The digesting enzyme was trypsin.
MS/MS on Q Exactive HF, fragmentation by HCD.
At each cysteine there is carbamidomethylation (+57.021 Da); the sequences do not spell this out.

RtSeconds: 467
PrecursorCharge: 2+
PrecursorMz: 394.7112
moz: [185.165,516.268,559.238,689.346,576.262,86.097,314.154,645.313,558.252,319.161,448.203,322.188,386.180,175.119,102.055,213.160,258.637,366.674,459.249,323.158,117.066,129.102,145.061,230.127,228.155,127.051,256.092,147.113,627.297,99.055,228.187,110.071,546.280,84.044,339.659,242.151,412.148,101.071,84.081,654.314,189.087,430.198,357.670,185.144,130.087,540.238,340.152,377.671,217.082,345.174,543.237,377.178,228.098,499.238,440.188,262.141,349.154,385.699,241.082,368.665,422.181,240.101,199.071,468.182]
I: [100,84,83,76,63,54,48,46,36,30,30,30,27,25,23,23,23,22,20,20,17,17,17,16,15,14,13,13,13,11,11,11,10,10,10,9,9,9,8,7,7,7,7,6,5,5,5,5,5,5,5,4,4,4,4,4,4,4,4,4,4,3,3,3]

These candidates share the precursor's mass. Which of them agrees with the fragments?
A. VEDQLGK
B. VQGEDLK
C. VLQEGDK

VLQEGDK (C).

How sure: firm
Ion assignments: 84.044 (immonium E-H2O) | 84.081 (immonium K-NH3) | 86.097 (immonium L/I) | 101.071 (immonium Q) | 102.055 (immonium E) | 129.102 (y1-H2O) | 130.087 (y1-NH3) | 147.113 (y1) | 185.165 (a2) | 213.160 (b2) | 242.151 (int(LQ)) | 262.141 (y2) | 319.161 (y3) | 345.174 (y6++) | 430.198 (y4-H2O) | 448.203 (y4) | 558.252 (y5-H2O) | 559.238 (y5-NH3) | 576.262 (y5) | 689.346 (y6)